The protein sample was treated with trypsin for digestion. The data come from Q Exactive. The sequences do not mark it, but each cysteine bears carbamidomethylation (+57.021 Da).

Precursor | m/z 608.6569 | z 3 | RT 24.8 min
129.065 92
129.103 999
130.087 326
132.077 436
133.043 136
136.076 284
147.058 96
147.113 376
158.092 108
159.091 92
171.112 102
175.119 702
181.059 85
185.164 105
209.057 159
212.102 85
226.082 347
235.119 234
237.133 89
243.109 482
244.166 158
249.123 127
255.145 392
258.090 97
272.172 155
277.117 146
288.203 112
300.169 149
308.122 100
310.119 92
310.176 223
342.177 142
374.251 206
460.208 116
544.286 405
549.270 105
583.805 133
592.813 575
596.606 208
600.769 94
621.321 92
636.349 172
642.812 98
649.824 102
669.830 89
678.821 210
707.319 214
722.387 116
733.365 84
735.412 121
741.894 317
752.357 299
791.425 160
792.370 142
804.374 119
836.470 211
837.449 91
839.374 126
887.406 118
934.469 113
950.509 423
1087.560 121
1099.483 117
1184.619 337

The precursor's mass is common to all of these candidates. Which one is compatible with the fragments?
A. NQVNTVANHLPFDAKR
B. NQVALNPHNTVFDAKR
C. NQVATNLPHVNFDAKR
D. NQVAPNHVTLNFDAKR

Select B (NQVALNPHNTVFDAKR).

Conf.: 99%
Assigned peaks: 158.092 is y1-17 | 171.112 is VA internal | 175.119 is y1 | 212.102 is NP internal | 226.082 is b2-17 | 235.119 is PH internal | 243.109 is b2 | 342.177 is b3 | 374.251 is y3 | 544.286 is y9(2+) | 583.805 is y10-18(2+) | 592.813 is y10(2+) | 636.349 is y5 | 735.412 is y6 | 741.894 is y13(2+) | 791.425 is y14(2+) | 836.470 is y7 | 950.509 is y8 | 1087.560 is y9 | 1184.619 is y10